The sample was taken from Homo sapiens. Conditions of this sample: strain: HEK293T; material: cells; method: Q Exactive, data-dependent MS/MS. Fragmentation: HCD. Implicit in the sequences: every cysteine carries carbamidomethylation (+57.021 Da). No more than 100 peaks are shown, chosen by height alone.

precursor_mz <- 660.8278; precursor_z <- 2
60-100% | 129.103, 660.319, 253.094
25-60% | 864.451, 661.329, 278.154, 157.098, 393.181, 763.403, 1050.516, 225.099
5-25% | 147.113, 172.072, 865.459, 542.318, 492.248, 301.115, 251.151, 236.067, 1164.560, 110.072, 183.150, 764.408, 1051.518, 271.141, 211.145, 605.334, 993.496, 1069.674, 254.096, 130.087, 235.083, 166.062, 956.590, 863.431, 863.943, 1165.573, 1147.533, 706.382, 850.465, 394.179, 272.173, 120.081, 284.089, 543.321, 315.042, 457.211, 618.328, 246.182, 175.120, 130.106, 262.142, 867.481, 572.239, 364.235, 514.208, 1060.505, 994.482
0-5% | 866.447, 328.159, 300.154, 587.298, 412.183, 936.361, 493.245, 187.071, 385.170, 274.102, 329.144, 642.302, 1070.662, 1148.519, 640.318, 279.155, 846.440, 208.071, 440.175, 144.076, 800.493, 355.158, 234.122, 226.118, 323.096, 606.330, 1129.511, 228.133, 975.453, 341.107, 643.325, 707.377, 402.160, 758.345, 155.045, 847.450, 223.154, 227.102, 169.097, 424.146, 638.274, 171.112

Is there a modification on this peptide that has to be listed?
No, nothing to report.

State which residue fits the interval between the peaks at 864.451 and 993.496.
Here the gap is 129.045, a match for glutamate (E) with its residue mass of 129.043.

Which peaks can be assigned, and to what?
ion	m/z
a2	129.103
y1-NH3	130.087
a2 isotope	130.106
int. NG-CO	144.076
y1	147.113
b2	157.098
int. NG	172.072
int. GE	187.071
b3	271.141
y2	278.154
y2 isotope	279.155
int. NGE	301.115
b4	328.159
y3	393.181
int. NGET	402.160
b5-NH3	440.175
y4	492.248
y5	605.334
y6	706.382
y7	763.403
y7 isotope	764.408
y8-H2O	846.440
y8-H2O isotope	847.450
y8	864.451
y8 isotope	865.459
y9	993.496
y10	1050.516
y10 isotope	1051.518
y11-NH3	1147.533
y11	1164.560
y11 isotope	1165.573

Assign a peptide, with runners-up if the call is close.
GVNGETGTLVDMK (99%)

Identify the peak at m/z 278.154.
Peak m/z 278.154 -> y2: the last 2 residues (MK), charge 1+.

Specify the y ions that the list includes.
y1, y2, y3, y4, y5, y6, y7, y8, y9, y10 and y11.

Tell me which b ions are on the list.
b2, b3 and b4.